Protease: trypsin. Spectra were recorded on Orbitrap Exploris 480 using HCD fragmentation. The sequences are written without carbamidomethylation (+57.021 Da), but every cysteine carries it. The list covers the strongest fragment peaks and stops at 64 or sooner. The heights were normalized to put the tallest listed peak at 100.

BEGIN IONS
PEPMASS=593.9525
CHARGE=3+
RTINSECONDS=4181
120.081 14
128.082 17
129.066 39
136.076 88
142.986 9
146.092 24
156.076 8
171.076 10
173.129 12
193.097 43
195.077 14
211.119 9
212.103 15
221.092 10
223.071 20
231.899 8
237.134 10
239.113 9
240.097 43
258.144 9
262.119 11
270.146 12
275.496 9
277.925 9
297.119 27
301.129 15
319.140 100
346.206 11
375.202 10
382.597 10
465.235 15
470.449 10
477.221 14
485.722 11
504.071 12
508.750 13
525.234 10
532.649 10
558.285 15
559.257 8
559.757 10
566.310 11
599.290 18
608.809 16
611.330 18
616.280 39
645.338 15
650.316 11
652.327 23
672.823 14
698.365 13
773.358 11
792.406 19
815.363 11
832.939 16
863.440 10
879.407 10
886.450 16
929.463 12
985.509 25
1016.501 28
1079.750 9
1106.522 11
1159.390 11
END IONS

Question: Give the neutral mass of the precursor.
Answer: Using (m/z − 1.00728) × 3, the mass is 1778.836 Da.

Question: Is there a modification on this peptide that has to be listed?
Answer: No modification to report.

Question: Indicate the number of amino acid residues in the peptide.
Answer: The peptide has 15 residues.

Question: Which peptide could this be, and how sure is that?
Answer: QQGYSTVSHFNIVHY
Estimated probability: 99%

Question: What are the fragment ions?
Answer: 319.140 (y2) | 645.338 (y5) | 792.406 (y6) | 929.463 (y7) | 465.235 (y7²⁺) | 1016.501 (y8) | 508.750 (y8²⁺) | 558.285 (y9²⁺) | 608.809 (y10²⁺) | 652.327 (y11²⁺) | 301.129 (y2-H2O) | 239.113 (b2-H2O) | 240.097 (b2-NH3) | 297.119 (b3-NH3) | 485.722 (b9-H2O²⁺) | 559.257 (b10-H2O²⁺) | 616.280 (b11-H2O²⁺) | 672.823 (b12-H2O²⁺) | 193.097 (int GY-CO) | 221.092 (int GY) | 237.134 (int VH) | 262.119 (int FN) | 375.202 (int FNI) | 120.081 (Imm-F) | 136.076 (Imm-Y) | 559.757 (b10-H2O²⁺ 13C)

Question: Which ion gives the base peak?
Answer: Ion y2 is the peak at m/z 319.140: the last 2 residues (HY), charge 1+.

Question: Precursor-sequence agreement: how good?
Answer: The mass error is -1.1 ppm, as the calculated m/z is 593.9532.